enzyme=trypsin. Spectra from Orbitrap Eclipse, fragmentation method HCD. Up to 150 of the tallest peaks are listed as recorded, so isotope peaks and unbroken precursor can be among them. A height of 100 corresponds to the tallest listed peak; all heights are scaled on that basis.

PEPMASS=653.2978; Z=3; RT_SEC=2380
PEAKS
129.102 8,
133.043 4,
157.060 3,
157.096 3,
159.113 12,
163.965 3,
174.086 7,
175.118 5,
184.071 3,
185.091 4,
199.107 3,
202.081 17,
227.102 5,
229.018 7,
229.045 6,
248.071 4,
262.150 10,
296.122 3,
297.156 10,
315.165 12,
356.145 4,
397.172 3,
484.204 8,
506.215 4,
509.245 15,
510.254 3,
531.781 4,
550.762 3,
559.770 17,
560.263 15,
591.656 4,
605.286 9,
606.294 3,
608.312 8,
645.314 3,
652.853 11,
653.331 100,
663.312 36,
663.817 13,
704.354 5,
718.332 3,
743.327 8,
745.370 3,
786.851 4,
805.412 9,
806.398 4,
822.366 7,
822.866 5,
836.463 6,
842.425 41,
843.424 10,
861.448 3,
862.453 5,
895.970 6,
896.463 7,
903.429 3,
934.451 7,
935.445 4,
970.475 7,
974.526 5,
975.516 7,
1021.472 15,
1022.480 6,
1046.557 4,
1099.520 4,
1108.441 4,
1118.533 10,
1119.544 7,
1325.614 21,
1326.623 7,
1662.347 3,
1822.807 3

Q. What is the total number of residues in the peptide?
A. Residues: 17.

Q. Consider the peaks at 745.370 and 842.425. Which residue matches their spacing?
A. It works out to 97.055, which fits proline (P) (residue mass 97.053).

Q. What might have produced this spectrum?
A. NSIASC[Carbamidomethyl]PEEQPHVGNYR [99%]

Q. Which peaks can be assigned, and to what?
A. 129.102 int. VG-CO | 133.043 imm. C(cam) | 157.096 int. VG | 174.086 a2 | 175.118 y1 | 184.071 b2-H2O | 199.107 int. PE-CO | 202.081 b2 | 227.102 int. PE | 248.071 int. SC[Carbamidomethyl] | 297.156 b3-H2O | 315.165 b3 | 356.145 int. PEE | 484.204 int. PEEQ | 509.245 y4 | 608.312 y5 | 663.312 y11++ | 663.817 y11++ isotope | 743.327 y12++ | 745.370 y6 | 786.851 y13++ | 822.366 y14++ | 822.866 y14++ isotope | 842.425 y7 | 843.424 y7 isotope | 970.475 y8 | 1099.520 y9 | 1325.614 y11 | 1326.623 y11 isotope
Probable co-eluting peptide: SVPSETVVEDSR [z=2] - 262.150 y2 | 506.215 y4 | 605.286 y5 | 704.354 y6 | 1021.472 y9 | 1118.533 y10